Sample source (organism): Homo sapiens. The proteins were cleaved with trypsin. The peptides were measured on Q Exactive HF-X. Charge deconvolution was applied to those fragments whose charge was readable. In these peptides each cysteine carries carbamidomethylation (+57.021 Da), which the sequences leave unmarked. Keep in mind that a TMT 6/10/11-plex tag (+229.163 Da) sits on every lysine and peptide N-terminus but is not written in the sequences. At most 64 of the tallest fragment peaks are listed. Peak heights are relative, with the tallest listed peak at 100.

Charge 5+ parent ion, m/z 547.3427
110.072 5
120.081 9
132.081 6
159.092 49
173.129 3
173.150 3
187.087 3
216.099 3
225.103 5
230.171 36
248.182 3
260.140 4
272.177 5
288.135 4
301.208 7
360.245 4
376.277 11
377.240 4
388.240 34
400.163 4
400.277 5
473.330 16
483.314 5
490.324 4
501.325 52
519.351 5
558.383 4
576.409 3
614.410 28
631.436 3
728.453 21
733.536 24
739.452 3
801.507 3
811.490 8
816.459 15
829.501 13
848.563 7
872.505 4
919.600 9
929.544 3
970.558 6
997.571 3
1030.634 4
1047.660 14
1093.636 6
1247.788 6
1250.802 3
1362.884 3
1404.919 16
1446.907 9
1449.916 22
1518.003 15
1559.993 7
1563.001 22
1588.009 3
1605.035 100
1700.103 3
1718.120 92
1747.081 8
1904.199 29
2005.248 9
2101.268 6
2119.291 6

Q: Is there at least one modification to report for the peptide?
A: Negative.

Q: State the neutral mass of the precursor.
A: 2731.677 Da; that is (m/z − 1.00728) times 5.

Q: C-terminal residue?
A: Lysine, i.e. K.

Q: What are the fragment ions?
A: 159.092 -> imm(W) | 216.099 -> int(NT) | 230.171 -> tag ion | 260.140 -> int(TW-CO) | 288.135 -> int(TW) | 301.208 -> b1 | 360.245 -> a2 | 376.277 -> y1 | 388.240 -> b2 | 473.330 -> a3 | 483.314 -> b3-H2O | 501.325 -> b3 | 558.383 -> int(SLK) | 614.410 -> b4 | 728.453 -> b5 | 733.536 -> y2 | 801.507 -> a6 | 829.501 -> b6 | 848.563 -> y3 | 919.600 -> y4 | 997.571 -> b7-H2O | 1030.634 -> y5-NH3 | 1047.660 -> y5 | 1404.919 -> y6 | 1518.003 -> y7 | 1588.009 -> y8-NH3 | 1605.035 -> y8 | 1700.103 -> y9-H2O | 1718.120 -> y9 | 1904.199 -> y10 | 2005.248 -> y11 | 2101.268 -> y12-H2O | 2119.291 -> y12

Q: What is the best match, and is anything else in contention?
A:
1. ASILNTWISLKQADKK [0.99]

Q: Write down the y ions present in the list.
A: y1, y2, y3, y4, y5, y6, y7, y8, y9, y10, y11 and y12.

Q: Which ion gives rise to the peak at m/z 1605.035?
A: m/z 1605.035 = y8; the last 8 residues (SLKQADKK), charge 1+.